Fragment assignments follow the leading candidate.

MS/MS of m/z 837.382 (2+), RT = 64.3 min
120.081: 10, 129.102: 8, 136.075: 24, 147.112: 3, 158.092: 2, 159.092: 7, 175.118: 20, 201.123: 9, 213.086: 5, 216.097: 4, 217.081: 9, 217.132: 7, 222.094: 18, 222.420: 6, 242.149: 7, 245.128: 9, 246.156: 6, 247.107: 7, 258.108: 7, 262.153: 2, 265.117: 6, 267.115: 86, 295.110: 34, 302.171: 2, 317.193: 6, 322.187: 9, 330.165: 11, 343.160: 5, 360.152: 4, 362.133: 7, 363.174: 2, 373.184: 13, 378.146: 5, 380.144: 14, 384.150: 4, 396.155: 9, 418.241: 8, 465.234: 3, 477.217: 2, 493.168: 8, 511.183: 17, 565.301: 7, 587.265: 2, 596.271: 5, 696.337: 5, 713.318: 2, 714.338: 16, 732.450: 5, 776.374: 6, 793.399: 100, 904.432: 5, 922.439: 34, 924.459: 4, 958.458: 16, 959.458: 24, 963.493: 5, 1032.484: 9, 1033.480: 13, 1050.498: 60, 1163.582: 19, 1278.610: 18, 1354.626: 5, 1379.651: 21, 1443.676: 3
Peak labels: y1 +R at 175.118, y2 +A at 246.156, y3 +A at 317.193, y4 +T at 418.241, y5 +F at 565.301, y6 +M at 696.337, y7 +P at 793.399, y8 +E at 922.439, y9 +Q at 1050.498, y10 +I at 1163.582, y11 +D at 1278.610, y12 +T at 1379.651, b2 +MY at 295.110, b3 +T at 396.155, b4 +D at 511.183, y1-NH3 at 158.092, y7-NH3 at 776.374, y8-H2O at 904.432, y9-H2O at 1032.484, y9-NH3 at 1033.480, b3-H2O at 378.146, b4-H2O at 493.168, a2 at 267.115, internal-TD at 217.081, internal-IQ at 242.149, internal-YT-H2O at 247.107, internal-QE at 258.108, internal-YT at 265.117, internal-TDI at 330.165, internal-YTD-H2O at 362.133, internal-YTD at 380.144, internal-PMFT at 477.217, imm. F at 120.081, imm. Y at 136.075
Possible peptides:
1) MYTDIQEPMFTAAR, secure, 99%
Theoretical neutral mass: 1672.7589 Da
Matched intensity: 74%
Bond coverage: 12 of 13
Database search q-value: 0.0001
Protein match: Ubiquilin-4 (Ubqln4, Q99NB8)
Position in protein: 280-293
Organism: Mus musculus
Precursor neutral mass: 1672.749 Da
Order not fixed by the main ion series: M1-Y2

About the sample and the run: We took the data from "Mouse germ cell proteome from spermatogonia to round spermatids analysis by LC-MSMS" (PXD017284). Sample: Mus musculus. Conditions of this sample: material: male germ cells; fraction: fraction 2. Cleaved with trypsin. Setup: Q Exactive HF, HCD.